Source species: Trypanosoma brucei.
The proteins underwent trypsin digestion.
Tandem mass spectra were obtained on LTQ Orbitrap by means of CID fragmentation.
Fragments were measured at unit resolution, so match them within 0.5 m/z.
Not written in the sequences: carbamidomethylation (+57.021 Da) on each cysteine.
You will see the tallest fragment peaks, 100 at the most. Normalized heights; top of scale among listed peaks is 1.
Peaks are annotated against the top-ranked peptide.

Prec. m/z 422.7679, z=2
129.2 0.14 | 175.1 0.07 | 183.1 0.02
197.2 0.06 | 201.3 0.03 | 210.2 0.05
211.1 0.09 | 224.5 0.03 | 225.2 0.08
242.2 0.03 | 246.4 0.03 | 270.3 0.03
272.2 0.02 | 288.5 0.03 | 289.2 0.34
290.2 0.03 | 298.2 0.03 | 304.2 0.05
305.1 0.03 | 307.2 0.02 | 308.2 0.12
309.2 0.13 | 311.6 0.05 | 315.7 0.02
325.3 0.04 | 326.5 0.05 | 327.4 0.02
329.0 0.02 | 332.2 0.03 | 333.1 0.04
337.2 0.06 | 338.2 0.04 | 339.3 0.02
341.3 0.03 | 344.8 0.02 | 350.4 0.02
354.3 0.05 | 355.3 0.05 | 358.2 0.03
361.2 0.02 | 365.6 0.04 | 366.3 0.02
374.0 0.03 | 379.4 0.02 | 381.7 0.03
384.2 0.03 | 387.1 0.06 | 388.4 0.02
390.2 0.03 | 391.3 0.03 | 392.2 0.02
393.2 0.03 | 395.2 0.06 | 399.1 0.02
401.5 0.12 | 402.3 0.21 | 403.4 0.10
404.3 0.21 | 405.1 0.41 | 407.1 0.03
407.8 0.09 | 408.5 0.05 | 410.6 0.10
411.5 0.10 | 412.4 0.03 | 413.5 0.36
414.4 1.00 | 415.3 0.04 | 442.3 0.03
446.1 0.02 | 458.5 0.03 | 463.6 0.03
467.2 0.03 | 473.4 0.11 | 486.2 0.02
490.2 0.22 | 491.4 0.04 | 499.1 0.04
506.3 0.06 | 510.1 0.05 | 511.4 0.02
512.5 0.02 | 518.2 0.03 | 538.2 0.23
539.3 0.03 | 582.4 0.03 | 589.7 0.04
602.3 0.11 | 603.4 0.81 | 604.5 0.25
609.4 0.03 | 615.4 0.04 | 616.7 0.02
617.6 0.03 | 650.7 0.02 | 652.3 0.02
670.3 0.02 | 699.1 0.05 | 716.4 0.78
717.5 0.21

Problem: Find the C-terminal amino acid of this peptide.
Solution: That is arginine (R).

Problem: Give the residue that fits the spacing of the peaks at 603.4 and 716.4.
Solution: The observed gap, 113.0, agrees with the residue mass of leucine or isoleucine (L/I), 113.1.

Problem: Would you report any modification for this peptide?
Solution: No reportable modification.

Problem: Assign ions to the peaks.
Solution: y5 (603.4) | y6 (716.4) | p-H2O++ (413.5) | y5 isotope (604.5) | y4 (490.2) | y6 isotope (717.5) | b2-NH3 (225.2) | y1 (175.1) | b3-H2O (337.2) | y2 (304.2) | y4 isotope (491.4) | b2 (242.2) | b4 (442.3)

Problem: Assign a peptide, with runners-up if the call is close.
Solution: KLLSVER (0.99)

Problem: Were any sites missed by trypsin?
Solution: No cut occurred after K1, so the count is 1.

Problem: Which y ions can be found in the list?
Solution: y1, y2, y4, y5 and y6.

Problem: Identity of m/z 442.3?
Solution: At m/z 442.3 the ion is b4, which denotes the first 4 residues (KLLS), charge 1+.

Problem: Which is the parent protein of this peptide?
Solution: Importin subunit alpha (Tb06.5F5.40, Q583S0), residues 107 to 113.